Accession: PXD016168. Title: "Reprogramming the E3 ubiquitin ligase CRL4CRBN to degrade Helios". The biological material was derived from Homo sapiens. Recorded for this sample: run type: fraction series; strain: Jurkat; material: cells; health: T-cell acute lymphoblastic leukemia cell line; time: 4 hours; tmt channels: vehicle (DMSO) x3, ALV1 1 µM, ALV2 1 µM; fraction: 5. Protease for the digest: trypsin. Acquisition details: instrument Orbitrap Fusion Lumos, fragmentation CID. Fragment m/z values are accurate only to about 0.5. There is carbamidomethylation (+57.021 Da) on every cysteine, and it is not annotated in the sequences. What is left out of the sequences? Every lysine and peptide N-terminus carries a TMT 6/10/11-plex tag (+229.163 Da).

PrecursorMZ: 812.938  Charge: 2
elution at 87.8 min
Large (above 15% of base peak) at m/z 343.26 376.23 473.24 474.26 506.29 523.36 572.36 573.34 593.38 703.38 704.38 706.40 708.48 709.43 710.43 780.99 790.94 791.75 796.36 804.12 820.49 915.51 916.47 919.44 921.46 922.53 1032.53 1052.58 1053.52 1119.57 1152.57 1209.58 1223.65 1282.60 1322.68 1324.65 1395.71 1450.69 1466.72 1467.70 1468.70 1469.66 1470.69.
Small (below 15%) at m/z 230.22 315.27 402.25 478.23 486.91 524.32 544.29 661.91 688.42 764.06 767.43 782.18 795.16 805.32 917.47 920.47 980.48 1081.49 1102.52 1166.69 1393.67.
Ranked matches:
1. LYSLNCTQLAGR, 99%
Modifications: only the fixed ones; Chemical formula: C67[13C]4H118N19[15N]O21S; Calculated mass: 1623.8606 Da; Intensity explained: 33%; Cleavages seen: 11 of 11; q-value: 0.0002; Species: Homo sapiens; Observed mass: 1623.861 Da; Stretches of unproven order: none
Marked peaks: 1282.60 [y11], 804.12 [precursor-18^2], 1119.57 [y10], 343.26 [b1], 919.44 [y8], 506.29 [b2], 593.38 [b3], 1032.53 [y9], 1209.58 [b8], 706.40 [b4], 1322.68 [b9], 1450.69 [b11], 820.49 [b5], 920.47 [y8+i], 315.27 [a1], 980.48 [b6], 1102.52 [y10-17], 478.23 [a2], 1393.67 [b10], 544.29 [y5], 1081.49 [b7], 688.42 [b4-18]